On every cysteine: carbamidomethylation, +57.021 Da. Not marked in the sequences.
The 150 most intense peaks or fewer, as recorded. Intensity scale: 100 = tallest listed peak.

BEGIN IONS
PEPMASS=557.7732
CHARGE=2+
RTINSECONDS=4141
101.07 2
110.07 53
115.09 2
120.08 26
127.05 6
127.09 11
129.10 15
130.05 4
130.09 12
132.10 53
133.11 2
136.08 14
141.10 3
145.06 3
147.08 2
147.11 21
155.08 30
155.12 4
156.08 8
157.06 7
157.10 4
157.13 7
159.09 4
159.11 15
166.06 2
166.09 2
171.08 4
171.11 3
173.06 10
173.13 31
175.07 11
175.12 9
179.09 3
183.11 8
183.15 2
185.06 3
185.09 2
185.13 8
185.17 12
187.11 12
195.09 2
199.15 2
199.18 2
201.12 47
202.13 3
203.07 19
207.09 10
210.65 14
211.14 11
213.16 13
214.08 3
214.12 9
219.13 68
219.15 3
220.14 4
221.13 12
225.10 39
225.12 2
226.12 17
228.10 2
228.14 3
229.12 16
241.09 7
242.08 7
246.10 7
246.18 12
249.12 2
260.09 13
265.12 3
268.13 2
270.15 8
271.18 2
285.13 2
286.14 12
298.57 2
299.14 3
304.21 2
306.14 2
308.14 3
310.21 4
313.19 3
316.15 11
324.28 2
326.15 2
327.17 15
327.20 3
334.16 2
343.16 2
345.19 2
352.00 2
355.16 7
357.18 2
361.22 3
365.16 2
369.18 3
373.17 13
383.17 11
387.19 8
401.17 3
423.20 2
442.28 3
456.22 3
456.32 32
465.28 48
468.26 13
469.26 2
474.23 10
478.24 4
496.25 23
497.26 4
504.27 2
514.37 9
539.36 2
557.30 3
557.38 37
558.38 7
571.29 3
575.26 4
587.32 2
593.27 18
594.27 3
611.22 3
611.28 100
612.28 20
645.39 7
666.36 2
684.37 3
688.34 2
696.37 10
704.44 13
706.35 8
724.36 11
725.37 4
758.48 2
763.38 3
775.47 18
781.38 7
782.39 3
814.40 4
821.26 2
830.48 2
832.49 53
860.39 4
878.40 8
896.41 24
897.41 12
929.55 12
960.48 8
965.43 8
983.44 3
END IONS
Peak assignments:
- 132.10: y1
- 219.13: y2
- 334.16: y3
- 504.27: y5
- 225.10: b2
- 326.15: b3
- 383.17: b4
- 496.25: b5
- 611.28: b6
- 306.14: b6^2+
- 724.36: b7
- 781.38: b8
- 896.41: b9
- 983.44: b10
- 201.12: y2-18
- 316.15: y3-18
- 373.17: y4-18
- 207.09: b2-18
- 308.14: b3-18
- 365.16: b4-18
- 478.24: b5-18
- 593.27: b6-18
- 706.35: b7-18
- 763.38: b8-18
- 878.40: b9-18
- 965.43: b10-18
- 468.26: a5
- 696.37: a7
- 242.08: internal GDS-18
- 260.09: internal GDS
- 286.14: internal GID
- 387.19: internal TGID
- 401.17: internal DIGD
- 110.07: H immonium
- 133.11: y1 M+1
- 202.13: y2-18 M+1
- 220.14: y2 M+1
- 469.26: a5 M+1
- 497.26: b5 M+1
- 594.27: b6-18 M+1
- 612.28: b6 M+1
- 725.37: b7 M+1
- 782.39: b8 M+1
- 897.41: b9 M+1
Candidate: HSTGIDIGDSL
ID confidence: very strong, 99%
Modified residues: none; Mass error: +1.5 ppm; Explained intensity: 44%; Bonds covered: 9 of 10; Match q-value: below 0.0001; Taxon: Homo sapiens; Observed mass: 1113.532 Da

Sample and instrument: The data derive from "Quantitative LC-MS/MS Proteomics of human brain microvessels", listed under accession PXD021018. The sample was obtained from Homo sapiens. Recorded for this sample: material: brain microvessels; extract: tryptic peptides (FASP). The enzyme used for digestion was trypsin. Instrument: Q Exactive HF (fragmentation by HCD).